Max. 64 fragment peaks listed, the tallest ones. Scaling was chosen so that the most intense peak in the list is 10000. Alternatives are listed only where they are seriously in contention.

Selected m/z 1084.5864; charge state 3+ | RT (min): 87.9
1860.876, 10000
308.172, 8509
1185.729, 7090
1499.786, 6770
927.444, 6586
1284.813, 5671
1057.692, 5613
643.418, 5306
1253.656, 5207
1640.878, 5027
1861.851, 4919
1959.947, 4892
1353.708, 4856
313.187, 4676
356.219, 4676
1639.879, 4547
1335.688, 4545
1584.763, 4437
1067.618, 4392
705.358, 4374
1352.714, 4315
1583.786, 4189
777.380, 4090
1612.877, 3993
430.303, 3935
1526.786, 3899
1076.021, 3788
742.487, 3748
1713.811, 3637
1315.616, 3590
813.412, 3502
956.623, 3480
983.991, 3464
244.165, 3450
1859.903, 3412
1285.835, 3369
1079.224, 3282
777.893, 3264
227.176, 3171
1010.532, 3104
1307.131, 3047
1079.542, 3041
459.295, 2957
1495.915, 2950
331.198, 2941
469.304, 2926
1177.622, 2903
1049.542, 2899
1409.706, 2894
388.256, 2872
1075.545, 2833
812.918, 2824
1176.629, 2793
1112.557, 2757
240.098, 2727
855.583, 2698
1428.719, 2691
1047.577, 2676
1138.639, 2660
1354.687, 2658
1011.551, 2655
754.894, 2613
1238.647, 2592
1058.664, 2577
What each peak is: {"b2": 227.176, "internal LGH": 308.172, "b3": 356.219, "y4": 430.303, "b4": 469.304, "b13-H2O(2+)": 705.358, "b14-H2O(2+)": 754.894, "y9": 1010.532, "y10": 1138.639, "b21-H2O(2+)": 1176.629, "y22(2+)": 1238.647, "y11": 1253.656, "y24(2+)": 1335.688, "y12": 1352.714, "y12 M+1": 1353.708, "b13-H2O": 1409.706, "y13": 1499.786, "b14": 1526.786, "y14": 1612.877, "b15": 1639.879, "b15 M+1": 1640.878}
Assignment: LLELLGHYQESGSVIIFVDKQEHADGLLK
Posterior probability: 90%
Molecular formula: C148H235N37O45
Share of listed intensity explained: 35%
Backbone bonds with an ion: 13 of 28
Source protein: Probable ATP-dependent RNA helicase DDX46 (DDX46, Q7L014)
Protein positions: 609-637
Species: Homo sapiens

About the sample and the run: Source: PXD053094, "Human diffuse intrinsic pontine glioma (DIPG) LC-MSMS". The sample material stems from Homo sapiens. Sample details: material: anti-Flag immunoprecipitate from whole-cell lysate; extract: Flag affinity pull-down, SDS-PAGE gel bands. Enzymatic digestion was performed using trypsin. Instrument used: Q Exactive HF. Fragmentation used: HCD.